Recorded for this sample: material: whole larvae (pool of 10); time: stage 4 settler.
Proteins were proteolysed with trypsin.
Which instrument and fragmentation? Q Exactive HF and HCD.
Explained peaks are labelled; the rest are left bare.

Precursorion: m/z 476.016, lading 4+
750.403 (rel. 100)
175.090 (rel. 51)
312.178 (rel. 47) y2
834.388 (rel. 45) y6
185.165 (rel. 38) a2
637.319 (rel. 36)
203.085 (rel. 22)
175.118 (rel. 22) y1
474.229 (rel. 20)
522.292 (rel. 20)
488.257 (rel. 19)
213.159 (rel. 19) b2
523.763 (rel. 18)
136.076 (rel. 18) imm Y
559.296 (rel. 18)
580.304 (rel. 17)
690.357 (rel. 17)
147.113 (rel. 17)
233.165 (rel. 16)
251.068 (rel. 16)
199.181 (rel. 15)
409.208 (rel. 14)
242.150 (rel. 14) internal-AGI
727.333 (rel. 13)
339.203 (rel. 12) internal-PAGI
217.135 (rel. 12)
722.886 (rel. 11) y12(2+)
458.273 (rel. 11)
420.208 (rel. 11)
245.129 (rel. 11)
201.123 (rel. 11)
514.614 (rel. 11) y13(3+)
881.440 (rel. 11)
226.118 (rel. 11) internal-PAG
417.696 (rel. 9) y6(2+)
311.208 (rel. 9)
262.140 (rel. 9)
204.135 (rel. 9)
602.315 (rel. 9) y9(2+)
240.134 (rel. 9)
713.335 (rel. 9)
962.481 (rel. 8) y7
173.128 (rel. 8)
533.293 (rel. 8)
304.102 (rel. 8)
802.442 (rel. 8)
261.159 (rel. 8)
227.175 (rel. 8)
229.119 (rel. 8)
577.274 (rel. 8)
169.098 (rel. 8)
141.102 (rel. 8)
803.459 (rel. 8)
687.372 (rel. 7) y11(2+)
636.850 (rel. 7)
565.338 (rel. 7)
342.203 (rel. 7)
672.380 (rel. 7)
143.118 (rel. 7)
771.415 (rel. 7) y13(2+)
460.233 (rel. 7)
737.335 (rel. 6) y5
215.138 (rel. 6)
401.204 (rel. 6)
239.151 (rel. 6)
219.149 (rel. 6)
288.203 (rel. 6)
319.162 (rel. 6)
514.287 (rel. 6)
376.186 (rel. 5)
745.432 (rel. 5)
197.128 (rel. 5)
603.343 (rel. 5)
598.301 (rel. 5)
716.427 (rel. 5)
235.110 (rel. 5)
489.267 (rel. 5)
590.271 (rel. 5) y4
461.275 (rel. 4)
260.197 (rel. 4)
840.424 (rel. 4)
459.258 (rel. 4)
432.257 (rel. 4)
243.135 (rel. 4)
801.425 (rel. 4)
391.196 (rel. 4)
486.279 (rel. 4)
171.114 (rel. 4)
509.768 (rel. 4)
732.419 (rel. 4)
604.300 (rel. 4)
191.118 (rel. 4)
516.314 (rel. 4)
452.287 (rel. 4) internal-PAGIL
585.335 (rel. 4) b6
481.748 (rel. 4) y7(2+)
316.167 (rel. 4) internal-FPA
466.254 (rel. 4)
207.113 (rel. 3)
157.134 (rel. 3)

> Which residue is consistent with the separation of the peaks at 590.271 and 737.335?
Here the gap is 147.064, a match for phenylalanine (F) with its residue mass of 147.068.

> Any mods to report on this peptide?
The answer is no.

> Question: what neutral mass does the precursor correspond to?
The calculation (m/z − 1.00728) × 4 returns 1900.035 Da.

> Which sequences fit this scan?
1) IVFPAGILQKPFYDHR (0.99)

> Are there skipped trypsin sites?
Count: 0.

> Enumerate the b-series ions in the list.
b2 and b6.

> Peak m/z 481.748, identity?
m/z 481.748 is due to y7(2+), that is, the last 7 residues (KPFYDHR), charge 2+.

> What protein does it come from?
Endothelin-converting enzyme 1 (pdam_00010992, A0A3M6U3X8, Pocillopora damicornis), residues 552 to 567.